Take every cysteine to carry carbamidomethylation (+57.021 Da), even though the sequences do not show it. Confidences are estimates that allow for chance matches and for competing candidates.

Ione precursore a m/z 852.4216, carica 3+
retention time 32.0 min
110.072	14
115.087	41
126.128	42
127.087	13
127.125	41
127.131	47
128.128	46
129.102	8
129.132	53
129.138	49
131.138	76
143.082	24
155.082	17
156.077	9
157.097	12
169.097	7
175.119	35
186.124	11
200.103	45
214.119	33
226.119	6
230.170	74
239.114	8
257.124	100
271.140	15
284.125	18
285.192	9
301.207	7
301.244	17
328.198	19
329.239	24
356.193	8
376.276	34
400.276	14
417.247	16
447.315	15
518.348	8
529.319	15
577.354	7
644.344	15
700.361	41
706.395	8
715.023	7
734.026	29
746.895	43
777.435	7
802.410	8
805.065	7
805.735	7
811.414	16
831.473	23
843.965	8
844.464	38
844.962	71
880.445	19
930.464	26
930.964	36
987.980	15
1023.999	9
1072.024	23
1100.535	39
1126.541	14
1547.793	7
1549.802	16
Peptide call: [+43.0058]-VGGVGPADTHEPLRPEAEPGELER, probability 0.99
PTMs: carbamylation on the N-terminus; Molecular formula: C108H171N33O39; Precursor mass error: +0.7 ppm; Share of listed intensity explained: 42%; Protein's organism: Homo sapiens; Measured neutral mass: 2554.243 Da; Residues the ladder does not order: P6-A7, T9-H10, P12-R14, P15-E18, P19-E21, L22-E23
Annotation:
m/z 175.119: y1
m/z 417.247: y3
m/z 700.361: y6
m/z 1126.541: y10
m/z 746.895: y13++
m/z 811.414: y14++
m/z 930.464: y16++
m/z 987.980: y17++
m/z 1072.024: y19++
m/z 1100.535: y20++
m/z 805.065: y23+++
m/z 143.082: b1
m/z 200.103: b2
m/z 257.124: b3
m/z 356.193: b4
m/z 802.410: y14-H2O++
m/z 239.114: b3-H2O
m/z 115.087: a1
m/z 328.198: a4
m/z 214.119: GGV internal
m/z 226.119: GPA internal
m/z 271.140: GGVG internal
m/z 284.125: PAD internal
m/z 110.072: Imm-H
m/z 930.964: y16++ 13C

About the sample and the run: The analysed material came from Homo sapiens. Digestion was done with trypsin. Fragmentation mode: HCD.